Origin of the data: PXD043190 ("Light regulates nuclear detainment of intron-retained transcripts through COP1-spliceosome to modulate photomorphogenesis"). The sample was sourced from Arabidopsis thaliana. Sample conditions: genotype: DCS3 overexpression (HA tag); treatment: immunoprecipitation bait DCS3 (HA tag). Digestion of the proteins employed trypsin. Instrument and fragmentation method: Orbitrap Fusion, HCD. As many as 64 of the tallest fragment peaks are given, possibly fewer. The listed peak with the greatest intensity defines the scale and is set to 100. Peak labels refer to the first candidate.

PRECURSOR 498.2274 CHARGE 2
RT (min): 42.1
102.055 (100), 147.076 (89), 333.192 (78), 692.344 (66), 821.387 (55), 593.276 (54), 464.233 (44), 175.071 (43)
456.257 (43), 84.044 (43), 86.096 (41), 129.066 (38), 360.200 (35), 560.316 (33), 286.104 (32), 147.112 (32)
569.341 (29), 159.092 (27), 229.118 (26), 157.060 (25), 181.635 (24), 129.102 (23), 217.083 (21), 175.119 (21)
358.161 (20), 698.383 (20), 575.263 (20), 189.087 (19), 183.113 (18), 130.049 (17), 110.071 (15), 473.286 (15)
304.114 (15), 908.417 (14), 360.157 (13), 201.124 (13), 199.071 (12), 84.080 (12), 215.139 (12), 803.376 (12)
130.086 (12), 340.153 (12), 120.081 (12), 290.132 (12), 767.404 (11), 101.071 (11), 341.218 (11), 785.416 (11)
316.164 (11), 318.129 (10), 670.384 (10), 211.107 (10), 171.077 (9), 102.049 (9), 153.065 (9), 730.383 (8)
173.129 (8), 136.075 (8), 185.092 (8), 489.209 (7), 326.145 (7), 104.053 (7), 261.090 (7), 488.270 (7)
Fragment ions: 147.112 is y_1, 333.192 is y_2, 464.233 is y_3, 593.276 is y_4, 692.344 is y_5, 821.387 is y_6, 908.417 is y_7, 175.071 is b_2, 304.114 is b_3, 129.102 is y_1-H2O, 130.086 is y_1-NH3, 316.164 is y_2-NH3, 575.263 is y_4-H2O, 803.376 is y_6-H2O, 157.060 is b_2-H2O, 286.104 is b_3-H2O, 147.076 is a_2, 189.087 is internal SE-CO, 199.071 is internal SE-H2O, 201.124 is internal EV-CO, 211.107 is internal EV-H2O, 217.083 is internal SE, 229.118 is internal EV, 261.090 is internal EM, 290.132 is internal MW-CO, 318.129 is internal MW, 340.153 is internal EVE-H2O, 358.161 is internal EVE, 360.157 is internal VEM, 84.044 is imm(E-H2O), 84.080 is imm(K-NH3), 102.055 is imm(E), 104.053 is imm(M), 159.092 is imm(W)
Suggested sequence: SSEVEMWK (almost certain, 99%)
Mods: none; Elemental formula: C43H66N10O15S; Calculated monoisotopic mass: 994.4430 Da; Matched intensity: 66%; Backbone bonds with an ion: 7 of 7; Observed mass: 994.440 Da; Residues the ladder does not order: none